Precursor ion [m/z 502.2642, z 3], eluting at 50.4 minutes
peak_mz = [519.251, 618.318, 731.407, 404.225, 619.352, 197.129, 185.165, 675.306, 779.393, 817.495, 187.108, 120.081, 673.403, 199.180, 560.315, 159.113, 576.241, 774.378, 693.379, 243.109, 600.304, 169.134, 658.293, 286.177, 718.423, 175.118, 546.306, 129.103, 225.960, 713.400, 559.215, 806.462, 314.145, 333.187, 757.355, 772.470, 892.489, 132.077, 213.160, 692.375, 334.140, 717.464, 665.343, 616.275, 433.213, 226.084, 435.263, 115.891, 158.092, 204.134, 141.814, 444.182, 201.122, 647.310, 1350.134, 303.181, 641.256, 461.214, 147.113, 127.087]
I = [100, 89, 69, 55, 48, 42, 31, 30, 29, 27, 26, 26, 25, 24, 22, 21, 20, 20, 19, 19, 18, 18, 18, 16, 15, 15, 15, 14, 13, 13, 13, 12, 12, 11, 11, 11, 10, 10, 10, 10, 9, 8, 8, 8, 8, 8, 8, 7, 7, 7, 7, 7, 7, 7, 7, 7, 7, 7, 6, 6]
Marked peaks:
519.25 y5
618.32 y6
731.41 y7
404.23 y4
185.17 int(VL-28)
675.31 b6
120.08 imm F
576.24 b5
774.38 b7
243.11 b2
600.30 y6-18
175.12 y1
713.40 y7-18
559.22 b5-17
314.15 b3
757.36 b7-17
213.16 int(VL)
334.14 int(AFD)
226.08 b2-17
158.09 y1-17
444.18 b4-17
647.31 a6
303.18 y3
461.21 b4
Assignment: NQAFDVVLVDTAGR
Estimated probability: 99%
Elemental formula: C65H105N19O22
Precursor error: +1.7 ppm
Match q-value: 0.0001
Order not shown by the fragments: N1-Q2, A12-G13

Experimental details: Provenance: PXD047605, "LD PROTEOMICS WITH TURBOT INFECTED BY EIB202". Source organism: Scophthalmus maximus. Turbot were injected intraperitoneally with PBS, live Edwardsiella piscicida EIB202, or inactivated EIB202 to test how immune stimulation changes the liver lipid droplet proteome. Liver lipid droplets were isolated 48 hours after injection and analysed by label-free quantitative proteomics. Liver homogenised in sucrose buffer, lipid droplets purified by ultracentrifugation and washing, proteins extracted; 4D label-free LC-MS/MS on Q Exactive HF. Sample details: material: liver lipid droplets; time: 48 hours post-injection; treatment: PBS injection (control). Peptides were generated by digestion with trypsin. MS/MS on Q Exactive HF, fragmentation by HCD.